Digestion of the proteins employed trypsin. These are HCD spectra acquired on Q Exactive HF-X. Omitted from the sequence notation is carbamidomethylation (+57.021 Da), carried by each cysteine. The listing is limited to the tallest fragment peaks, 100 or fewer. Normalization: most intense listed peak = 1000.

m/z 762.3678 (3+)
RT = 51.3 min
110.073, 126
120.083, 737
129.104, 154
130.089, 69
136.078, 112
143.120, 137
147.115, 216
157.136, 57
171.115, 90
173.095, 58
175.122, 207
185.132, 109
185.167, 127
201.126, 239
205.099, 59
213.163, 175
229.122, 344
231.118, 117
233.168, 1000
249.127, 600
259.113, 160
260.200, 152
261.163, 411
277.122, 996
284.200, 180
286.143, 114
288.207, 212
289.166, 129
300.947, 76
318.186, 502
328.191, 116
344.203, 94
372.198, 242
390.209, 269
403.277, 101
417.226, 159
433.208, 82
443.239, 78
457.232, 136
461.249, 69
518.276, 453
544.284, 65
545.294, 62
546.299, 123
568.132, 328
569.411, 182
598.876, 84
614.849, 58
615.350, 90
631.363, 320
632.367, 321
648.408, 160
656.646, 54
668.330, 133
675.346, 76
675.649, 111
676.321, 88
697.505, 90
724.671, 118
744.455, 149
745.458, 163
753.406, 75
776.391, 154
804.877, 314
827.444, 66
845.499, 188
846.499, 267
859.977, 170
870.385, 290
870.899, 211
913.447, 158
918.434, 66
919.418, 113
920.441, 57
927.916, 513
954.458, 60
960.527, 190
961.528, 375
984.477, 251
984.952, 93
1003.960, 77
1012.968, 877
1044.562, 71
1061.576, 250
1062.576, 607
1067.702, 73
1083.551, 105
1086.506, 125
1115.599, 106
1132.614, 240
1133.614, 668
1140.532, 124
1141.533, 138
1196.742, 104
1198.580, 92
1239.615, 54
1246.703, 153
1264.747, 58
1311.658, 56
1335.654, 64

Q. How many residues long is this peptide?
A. Number of residues: 20.

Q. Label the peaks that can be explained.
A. 175.122 = y1+, 288.207 = y2+, 675.346 = y5+, 776.391 = y6+, 913.447 = y7+, 457.232 = y7++, 984.477 = y8+, 1083.551 = y9+, 1198.580 = y10+, 1335.654 = y11+, 668.330 = y11++, 804.877 = y14++, 927.916 = y16++, 1012.968 = y18++, 675.649 = y18+++, 1086.506 = y19++, 724.671 = y19+++, 261.163 = b2+, 318.186 = b3+, 546.299 = b5+, 870.385 = b16++, 919.418 = y16-NH3++, 1003.960 = y18-H2O++, 233.168 = a2+, 286.143 = int(GLD), 110.073 = imm(H), 120.083 = imm(F)

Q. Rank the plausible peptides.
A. LFGLDMSGEHDVAHTEEELR
Estimated confidence: secure, 99%
Further peaks fit a co-eluting peptide: DIVEEQLKPLVIK [z=2] - 147.115 = y1+, 229.122 = b2+, 260.200 = y2+, 328.191 = b3+, 569.411 = y5+, 697.505 = y6+, 1067.702 = y9+, 1196.742 = y10+